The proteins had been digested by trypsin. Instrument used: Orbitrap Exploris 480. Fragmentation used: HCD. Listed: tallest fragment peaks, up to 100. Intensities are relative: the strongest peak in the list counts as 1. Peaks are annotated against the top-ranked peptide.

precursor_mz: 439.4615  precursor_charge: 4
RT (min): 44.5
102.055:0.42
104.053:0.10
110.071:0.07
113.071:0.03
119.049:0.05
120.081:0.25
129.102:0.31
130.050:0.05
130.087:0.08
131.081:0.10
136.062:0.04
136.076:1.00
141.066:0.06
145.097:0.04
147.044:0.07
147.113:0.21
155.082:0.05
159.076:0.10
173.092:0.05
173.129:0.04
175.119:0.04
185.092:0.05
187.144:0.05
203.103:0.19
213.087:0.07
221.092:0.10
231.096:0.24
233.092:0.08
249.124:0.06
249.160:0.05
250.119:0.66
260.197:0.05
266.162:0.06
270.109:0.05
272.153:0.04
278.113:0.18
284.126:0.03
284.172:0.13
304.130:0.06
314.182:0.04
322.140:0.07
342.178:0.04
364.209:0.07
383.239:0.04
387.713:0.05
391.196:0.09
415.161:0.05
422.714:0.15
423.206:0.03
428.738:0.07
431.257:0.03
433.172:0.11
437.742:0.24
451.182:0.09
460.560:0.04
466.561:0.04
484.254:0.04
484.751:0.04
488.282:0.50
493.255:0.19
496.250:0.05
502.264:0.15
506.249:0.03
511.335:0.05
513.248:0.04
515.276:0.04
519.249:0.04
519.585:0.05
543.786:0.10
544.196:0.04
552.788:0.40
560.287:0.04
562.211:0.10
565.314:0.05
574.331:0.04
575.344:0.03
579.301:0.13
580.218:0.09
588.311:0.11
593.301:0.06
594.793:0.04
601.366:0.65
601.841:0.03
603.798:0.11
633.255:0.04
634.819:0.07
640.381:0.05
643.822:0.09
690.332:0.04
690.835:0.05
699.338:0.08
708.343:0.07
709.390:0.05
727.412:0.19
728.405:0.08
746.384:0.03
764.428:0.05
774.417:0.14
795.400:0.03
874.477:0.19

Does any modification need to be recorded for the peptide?
Nope.

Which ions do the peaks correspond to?
147.113,y(1) +K
284.172,y(2) +H
383.239,y(3) +V
511.335,y(4) +K
640.381,y(5) +E
727.412,y(6) +S
364.209,y(6)++
874.477,y(7) +F
437.742,y(7)++
502.264,y(8)++ +E
552.788,y(9)++ +T
588.311,y(10)++ +A
221.092,b(2) +YG
322.140,b(3) +T
451.182,b(4) +E
129.102,y(1)-H2O
130.087,y(1)-NH3
266.162,y(2)-H2O
428.738,y(7)-H2O++
493.255,y(8)-H2O++
543.786,y(9)-H2O++
579.301,y(10)-H2O++
643.822,y(11)-H2O++
708.343,y(12)-H2O++
304.130,b(3)-H2O
433.172,b(4)-H2O
562.211,b(5)-H2O
633.255,b(6)-H2O
131.081,GT-CO internal
141.066,GT-H2O internal
145.097,AT-CO internal
155.082,AT-H2O internal
159.076,GT internal
173.092,AT internal
203.103,TE-CO internal
213.087,TE-H2O internal
231.096,TE internal
102.055,E immonium
110.071,H immonium
120.081,F immonium
136.076,Y immonium

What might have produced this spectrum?
1. YGTEEATEFSEKVHK 99%

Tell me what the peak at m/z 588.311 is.
m/z 588.311 is labelled y(10)++, which refers to the last 10 residues (ATEFSEKVHK), charge 2+.

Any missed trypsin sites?
It contains 1, located after K12.

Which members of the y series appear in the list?
y1, y2, y3, y4, y5, y6, y7, y8, y9 and y10.